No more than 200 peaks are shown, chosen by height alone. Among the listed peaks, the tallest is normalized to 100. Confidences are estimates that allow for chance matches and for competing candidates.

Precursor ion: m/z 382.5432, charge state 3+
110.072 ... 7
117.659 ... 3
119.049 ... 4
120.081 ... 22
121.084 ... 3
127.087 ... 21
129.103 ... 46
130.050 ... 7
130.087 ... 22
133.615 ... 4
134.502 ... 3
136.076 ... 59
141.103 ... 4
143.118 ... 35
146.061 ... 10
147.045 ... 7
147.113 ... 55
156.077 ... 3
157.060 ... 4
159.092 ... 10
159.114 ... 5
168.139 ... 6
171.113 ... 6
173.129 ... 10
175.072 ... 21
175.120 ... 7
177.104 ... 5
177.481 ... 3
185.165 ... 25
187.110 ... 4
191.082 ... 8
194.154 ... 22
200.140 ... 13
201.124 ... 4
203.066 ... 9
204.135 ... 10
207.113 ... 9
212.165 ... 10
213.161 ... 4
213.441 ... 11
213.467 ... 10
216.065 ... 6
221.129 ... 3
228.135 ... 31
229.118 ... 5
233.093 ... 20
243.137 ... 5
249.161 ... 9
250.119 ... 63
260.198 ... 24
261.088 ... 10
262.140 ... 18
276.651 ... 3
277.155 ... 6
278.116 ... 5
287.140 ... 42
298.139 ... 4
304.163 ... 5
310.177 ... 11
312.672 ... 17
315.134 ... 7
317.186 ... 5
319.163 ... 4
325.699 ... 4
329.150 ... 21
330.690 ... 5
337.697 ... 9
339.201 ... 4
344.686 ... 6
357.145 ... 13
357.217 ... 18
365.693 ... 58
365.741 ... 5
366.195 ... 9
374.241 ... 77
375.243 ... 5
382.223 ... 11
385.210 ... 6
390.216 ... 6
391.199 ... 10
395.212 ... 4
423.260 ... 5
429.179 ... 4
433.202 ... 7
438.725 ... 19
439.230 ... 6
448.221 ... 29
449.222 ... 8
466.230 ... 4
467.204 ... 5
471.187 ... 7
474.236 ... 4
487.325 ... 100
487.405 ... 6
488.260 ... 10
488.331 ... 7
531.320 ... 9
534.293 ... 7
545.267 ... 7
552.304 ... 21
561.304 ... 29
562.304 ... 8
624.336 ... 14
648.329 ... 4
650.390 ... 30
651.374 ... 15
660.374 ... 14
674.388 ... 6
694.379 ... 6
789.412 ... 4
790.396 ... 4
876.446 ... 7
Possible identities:
- GLVSDLKEER: fairly confident, 90%
Molecular formula: C48H84N14O18; Theoretical neutral mass: 1144.6088 Da; Protein: Uncharacterized protein si:ch211-14a17.10 isoform X1 (si:ch211-14a17.10, A0AC58HQF3); Residues: 244-253; Protein's organism: Danio rerio
Matched peaks:
- 175.120: y1
- 304.163: y2
- 433.202: y3
- 561.304: y4
- 674.388: y5
- 337.697: y5^2
- 789.412: y6
- 395.212: y6^2
- 876.446: y7
- 438.725: y7^2
- 488.260: y8^2
- 171.113: b2
- 357.217: b4
- 287.140: y2-NH3
- 339.201: b4-H2O
- 143.118: a2
- 439.230: y7^2+i
- 562.304: y4+i

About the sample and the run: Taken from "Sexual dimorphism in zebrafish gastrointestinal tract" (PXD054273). Taxon: Danio rerio. Sample details: material: gastrointestinal tract. Proteolysis: trypsin. Data were collected with HCD fragmentation on Q Exactive HF.